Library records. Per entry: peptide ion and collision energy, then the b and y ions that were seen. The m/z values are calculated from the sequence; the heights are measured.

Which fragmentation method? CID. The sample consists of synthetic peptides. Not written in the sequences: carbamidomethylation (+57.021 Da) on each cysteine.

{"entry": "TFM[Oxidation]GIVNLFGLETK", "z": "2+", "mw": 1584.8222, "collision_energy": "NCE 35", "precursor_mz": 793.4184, "mz": [248.160, 249.123, 377.203, 396.159, 404.234, 453.180, 461.256, 490.287, 547.309, 566.264, 567.332, 595.843, 665.333, 669.360, 694.377, 742.895, 779.376, 807.461, 892.460, 921.504, 1020.572, 1039.528, 1096.550, 1133.656, 1190.678, 1209.634, 1337.713, 1338.676, 1439.724], "intensity": [0.036, 0.013, 0.098, 0.033, 0.002, 0.083, 0.005, 0.060, 0.331, 0.225, 0.157, 0.009, 0.158, 0.803, 0.293, 0.084, 0.072, 0.154, 0.117, 0.535, 1.000, 0.159, 0.041, 0.088, 0.361, 0.166, 0.107, 0.111, 0.049], "annotation": ["y2", "b2", "y3", "b3", "y7^2", "b4", "y8^2", "y4", "y5", "b5", "y10^2", "y11^2", "b6", "y12^2", "y6", "y13^2", "b7", "y7", "b8", "y8", "y9", "b9", "b10", "y10", "y11", "b11", "y12", "b12", "b13"]}

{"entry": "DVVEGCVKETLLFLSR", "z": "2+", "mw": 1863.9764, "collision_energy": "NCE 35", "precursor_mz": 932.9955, "mz": [262.151, 314.171, 375.235, 443.214, 444.218, 500.235, 522.303, 553.832, 559.263, 603.366, 615.805, 635.388, 660.266, 672.347, 683.382, 711.892, 748.472, 759.334, 776.414, 802.424, 825.948, 845.940, 849.519, 875.482, 887.429, 978.562, 1016.472, 1106.657, 1117.519, 1205.725, 1230.604, 1343.688, 1365.756, 1422.777, 1490.756, 1551.820, 1603.840, 1650.888, 1690.872, 1749.957], "intensity": [0.017, 0.033, 0.129, 0.053, 0.036, 0.092, 0.348, 0.049, 0.037, 0.052, 0.057, 0.326, 0.097, 0.049, 0.093, 0.964, 0.217, 0.188, 0.742, 0.070, 0.952, 0.076, 0.505, 0.907, 0.275, 0.935, 0.177, 1.000, 0.060, 0.429, 0.089, 0.096, 0.165, 0.484, 0.065, 0.214, 0.047, 0.019, 0.049, 0.003], "annotation": ["y2", "b3", "y3", "b4", "b8^2", "b5", "y4", "y9^2", "b10^2", "y10^2", "b11^2", "y5", "b6", "b12^2", "y11^2", "y12^2", "y6", "b7", "y13^2", "b14^2", "y14^2", "b15^2", "y7", "y15^2", "b8", "y8", "b9", "y9", "b10", "y10", "b11", "b12", "y11", "y12", "b13", "y13", "b14", "y14", "b15", "y15"]}

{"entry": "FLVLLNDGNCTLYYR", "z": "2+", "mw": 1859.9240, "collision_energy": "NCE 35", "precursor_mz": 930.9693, "mz": [261.160, 338.182, 360.228, 473.312, 495.229, 501.246, 581.253, 586.396, 614.330, 638.275, 694.817, 700.439, 715.377, 751.359, 800.893, 815.466, 857.435, 872.488, 875.408, 986.531, 989.451, 1046.472, 1146.561, 1161.499, 1247.609, 1275.542, 1360.693, 1388.626, 1501.710, 1523.756, 1600.779, 1686.820, 1713.863], "intensity": [0.017, 0.210, 0.127, 0.180, 0.005, 0.523, 0.006, 0.190, 0.170, 0.059, 0.068, 0.074, 0.176, 0.264, 0.242, 0.146, 0.042, 0.032, 0.208, 0.039, 0.118, 0.418, 0.050, 0.458, 0.053, 1.000, 0.165, 0.337, 0.170, 0.129, 0.025, 0.049, 0.007], "annotation": ["b2", "y2", "b3", "b4", "y7^2", "y3", "y9^2", "b5", "y4", "y10^2", "y11^2", "b6", "y5", "y12^2", "y13^2", "b7", "y14^2", "b8", "y6", "b9", "y7", "y8", "b10", "y9", "b11", "y10", "b12", "y11", "y12", "b13", "y13", "b14", "y14"]}

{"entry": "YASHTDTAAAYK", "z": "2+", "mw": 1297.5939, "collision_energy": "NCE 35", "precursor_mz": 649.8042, "mz": [235.108, 310.176, 322.140, 338.140, 381.213, 424.183, 452.250, 459.199, 489.238, 495.220, 523.287, 532.754, 560.246, 568.273, 576.751, 624.335, 675.273, 739.362, 776.321, 840.410, 847.358, 918.395, 977.469, 989.432, 1064.501, 1135.538, 1152.496], "intensity": [0.037, 0.200, 0.108, 0.014, 0.112, 0.028, 0.062, 0.136, 0.414, 0.068, 0.062, 1.000, 0.151, 0.308, 0.038, 0.357, 0.157, 0.371, 0.040, 0.837, 0.075, 0.193, 0.197, 0.351, 0.230, 0.014, 0.207], "annotation": ["b2", "y2", "b3", "b6^2", "y3", "b8^2", "y4", "b4", "y9^2", "b10^2", "y5", "y10^2", "b5", "y11^2", "b11^2", "y6", "b6", "y7", "b7", "y8", "b8", "b9", "y9", "b10", "y10", "y11", "b11"]}

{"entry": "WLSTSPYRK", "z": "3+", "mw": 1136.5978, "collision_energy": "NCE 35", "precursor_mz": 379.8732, "mz": [147.113, 152.111, 233.642, 282.169, 300.171, 303.214, 325.685, 376.208, 387.203, 419.725, 466.277, 476.267, 488.250, 496.253, 563.330, 575.282, 650.362, 672.335, 751.410, 838.442], "intensity": [0.011, 0.001, 0.123, 0.169, 0.126, 0.006, 0.036, 0.013, 0.005, 1.000, 0.019, 0.372, 0.006, 0.033, 0.090, 0.001, 0.011, 0.001, 0.006, 0.001], "annotation": ["y1", "y2^2", "y3^2", "y4^2", "b2", "y2", "y5^2", "y6^2", "b3", "y7^2", "y3", "y8^2", "b4", "b8^2", "y4", "b5", "y5", "b6", "y6", "y7"]}

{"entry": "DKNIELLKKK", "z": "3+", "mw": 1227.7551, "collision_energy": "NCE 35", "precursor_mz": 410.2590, "mz": [138.108, 147.113, 202.155, 236.132, 244.129, 258.697, 275.208, 300.653, 315.239, 357.195, 358.172, 379.760, 403.303, 436.302, 471.256, 477.785, 493.324, 516.387, 541.832, 557.371, 600.299, 629.471, 713.383, 758.513, 826.467, 871.598, 954.562, 985.640], "intensity": [0.006, 0.137, 0.014, 0.011, 0.126, 0.079, 0.069, 0.039, 0.472, 0.182, 0.086, 0.115, 0.115, 0.105, 0.177, 0.093, 1.000, 0.167, 0.708, 0.123, 0.247, 0.141, 0.088, 0.046, 0.032, 0.007, 0.049, 0.001], "annotation": ["y2^2", "y1", "y3^2", "b4^2", "b2", "y4^2", "y2", "b5^2", "y5^2", "b6^2", "b3", "y6^2", "y3", "y7^2", "b4", "b8^2", "y8^2", "y4", "b9^2", "y9^2", "b5", "y5", "b6", "y6", "b7", "y7", "b8", "y8"]}

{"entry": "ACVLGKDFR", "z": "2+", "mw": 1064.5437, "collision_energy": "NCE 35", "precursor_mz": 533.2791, "mz": [175.119, 232.075, 283.158, 311.669, 315.176, 322.187, 331.143, 368.211, 417.745, 437.214, 444.228, 446.223, 497.761, 501.249, 565.309, 622.331, 629.344, 735.415, 744.371, 834.483, 891.439, 994.514], "intensity": [0.015, 0.055, 0.001, 0.001, 0.001, 1.000, 0.077, 0.006, 0.042, 0.025, 0.033, 0.002, 0.019, 0.022, 0.017, 0.153, 0.026, 0.129, 0.931, 0.075, 0.007, 0.001], "annotation": ["y1", "b2", "y4^2", "y5^2", "b6^2", "y2", "b3", "y6^2", "y7^2", "y3", "b4", "b8^2", "y8^2", "b5", "y4", "y5", "b6", "y6", "b7", "y7", "b8", "y8"]}